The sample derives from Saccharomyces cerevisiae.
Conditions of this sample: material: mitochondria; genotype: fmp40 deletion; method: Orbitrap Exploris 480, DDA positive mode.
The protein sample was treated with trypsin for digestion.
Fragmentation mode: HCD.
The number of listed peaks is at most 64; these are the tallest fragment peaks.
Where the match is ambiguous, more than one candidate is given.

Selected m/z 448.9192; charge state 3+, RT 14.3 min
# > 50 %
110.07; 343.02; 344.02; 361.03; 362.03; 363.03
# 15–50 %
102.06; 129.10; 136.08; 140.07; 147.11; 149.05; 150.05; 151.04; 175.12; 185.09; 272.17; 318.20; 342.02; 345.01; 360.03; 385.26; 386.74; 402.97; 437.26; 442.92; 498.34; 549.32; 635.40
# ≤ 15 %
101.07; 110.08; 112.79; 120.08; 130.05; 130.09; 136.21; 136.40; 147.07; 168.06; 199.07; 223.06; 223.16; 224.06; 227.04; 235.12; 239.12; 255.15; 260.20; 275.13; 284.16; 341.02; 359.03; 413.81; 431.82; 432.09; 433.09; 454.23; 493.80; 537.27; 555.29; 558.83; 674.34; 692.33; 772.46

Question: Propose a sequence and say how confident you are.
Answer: QTELTHHLLPR (confidence 99%)

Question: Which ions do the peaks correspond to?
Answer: y1 (175.12), y2 (272.17), y3 (385.26), y4 (498.34), y5 (635.40), y5^2 (318.20), y6 (772.46), y6^2 (386.74), y7^2 (437.26), y8^2 (493.80), y2-17 (255.15), y9-18^2 (549.32), b4-18 (454.23), b5-18 (555.29), b6-18 (692.33), a1 (101.07), p-18^3 (442.92), E immonium (102.06), H immonium (110.07)